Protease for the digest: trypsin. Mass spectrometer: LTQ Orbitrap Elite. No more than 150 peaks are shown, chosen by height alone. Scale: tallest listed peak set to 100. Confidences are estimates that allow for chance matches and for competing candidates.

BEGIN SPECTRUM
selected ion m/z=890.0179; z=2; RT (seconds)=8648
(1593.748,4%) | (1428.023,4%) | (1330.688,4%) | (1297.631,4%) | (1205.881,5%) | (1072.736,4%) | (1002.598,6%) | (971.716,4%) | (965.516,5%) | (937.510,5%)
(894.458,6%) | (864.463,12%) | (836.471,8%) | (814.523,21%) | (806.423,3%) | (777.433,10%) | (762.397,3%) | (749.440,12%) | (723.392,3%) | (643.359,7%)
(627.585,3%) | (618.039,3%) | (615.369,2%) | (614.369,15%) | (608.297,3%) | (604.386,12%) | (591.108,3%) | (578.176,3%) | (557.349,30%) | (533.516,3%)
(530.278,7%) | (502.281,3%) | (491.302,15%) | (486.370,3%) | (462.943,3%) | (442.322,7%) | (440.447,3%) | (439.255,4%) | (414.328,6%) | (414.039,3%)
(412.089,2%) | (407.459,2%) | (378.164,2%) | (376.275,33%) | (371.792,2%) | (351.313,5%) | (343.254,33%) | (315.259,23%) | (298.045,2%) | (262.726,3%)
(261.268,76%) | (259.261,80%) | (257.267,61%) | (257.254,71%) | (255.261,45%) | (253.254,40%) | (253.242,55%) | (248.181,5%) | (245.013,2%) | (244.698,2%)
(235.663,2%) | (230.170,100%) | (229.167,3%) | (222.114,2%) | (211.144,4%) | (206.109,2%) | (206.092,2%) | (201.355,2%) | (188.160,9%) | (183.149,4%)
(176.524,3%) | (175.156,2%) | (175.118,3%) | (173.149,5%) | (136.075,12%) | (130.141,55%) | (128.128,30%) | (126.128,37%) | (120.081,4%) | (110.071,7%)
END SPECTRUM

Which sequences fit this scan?
[TMT6plex]-LVDGYSTPLLDK[TMT6plex]
Reliability: 0.99

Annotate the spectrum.
y1+ +K[TMT6plex]: 376.275
y2+ +D: 491.302
y3+ +L: 604.386
y5+ +PL: 814.523
y7+ +ST: 1002.598
b1+ +[TMT6plex]-L: 343.254
b2+ +V: 442.322
b3+ +D: 557.349
b4+ +G: 614.369
b5+ +Y: 777.433
b6+ +S: 864.463
b7+ +T: 965.516
a1+: 315.259
a2+: 414.328
a5+: 749.440
a6+: 836.471
int(PLLD): 439.255
Imm-Y: 136.075
whole tag: 230.170
reporter: 126.128
reporter: 128.128
reporter: 130.141
b4+ isotope: 615.369

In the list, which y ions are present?
y1, y2, y3, y5 and y7.